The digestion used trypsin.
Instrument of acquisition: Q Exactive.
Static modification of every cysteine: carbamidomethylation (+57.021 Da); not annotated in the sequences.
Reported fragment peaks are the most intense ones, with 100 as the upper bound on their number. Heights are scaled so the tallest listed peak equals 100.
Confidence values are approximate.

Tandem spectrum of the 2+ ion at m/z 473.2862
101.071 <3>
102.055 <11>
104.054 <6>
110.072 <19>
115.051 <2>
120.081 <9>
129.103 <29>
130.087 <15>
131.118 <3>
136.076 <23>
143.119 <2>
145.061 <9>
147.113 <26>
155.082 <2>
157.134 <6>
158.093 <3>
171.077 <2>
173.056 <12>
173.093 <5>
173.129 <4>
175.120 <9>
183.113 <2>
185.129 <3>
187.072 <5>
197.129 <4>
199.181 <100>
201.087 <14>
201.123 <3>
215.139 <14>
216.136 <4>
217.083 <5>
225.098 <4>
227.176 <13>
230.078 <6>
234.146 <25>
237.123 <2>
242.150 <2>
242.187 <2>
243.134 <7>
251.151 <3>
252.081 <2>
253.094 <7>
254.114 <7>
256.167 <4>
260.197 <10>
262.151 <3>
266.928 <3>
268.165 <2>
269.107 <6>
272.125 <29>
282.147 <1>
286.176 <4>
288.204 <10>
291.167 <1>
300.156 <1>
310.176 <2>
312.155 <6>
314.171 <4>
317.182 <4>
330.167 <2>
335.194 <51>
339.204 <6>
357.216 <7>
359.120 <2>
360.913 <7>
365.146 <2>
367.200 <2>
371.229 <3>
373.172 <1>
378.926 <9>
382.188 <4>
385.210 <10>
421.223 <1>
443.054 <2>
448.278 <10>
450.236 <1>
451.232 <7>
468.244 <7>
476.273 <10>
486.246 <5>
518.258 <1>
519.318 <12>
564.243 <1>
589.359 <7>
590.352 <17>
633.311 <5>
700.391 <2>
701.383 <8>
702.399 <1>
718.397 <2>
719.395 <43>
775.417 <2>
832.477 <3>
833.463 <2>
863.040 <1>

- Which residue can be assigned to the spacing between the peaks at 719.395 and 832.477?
  A difference of 113.082 is observed; it matches leucine or isoleucine (L/I), residue mass 113.084.

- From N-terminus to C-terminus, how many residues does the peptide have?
  It has 9 residues.

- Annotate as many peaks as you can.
  y1	147.113
y2	234.146
y3	335.194
y4	448.278
y5	519.318
y6	590.352
y7	719.395
y8	832.477
b2	227.176
y1-H2O	129.103
y1-NH3	130.087
y2-H2O	216.136
y3-H2O	317.182
y7-H2O	701.383
a2	199.181
internal-AI-CO	157.134
internal-EA-CO	173.093
internal-AI	185.129
internal-IT-H2O	197.129
internal-EA	201.087
internal-IT	215.139
internal-IE	243.134
internal-EAA-H2O	254.114
internal-AAI	256.167
internal-AIT-H2O	268.165
internal-EAA	272.125
internal-AIT	286.176
internal-IEA	314.171
internal-AAIT	357.216
internal-IEAA	385.210
immonium E	102.055

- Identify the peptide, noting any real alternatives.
  LIEAAITSK
Est. probability: 0.99
Probably mixed in: DGGELSEIK (2+), giving b2 173.056, b3 230.078, y2 260.197, b4 359.120, y4 476.273, y5 589.359, y6 718.397, y7 775.417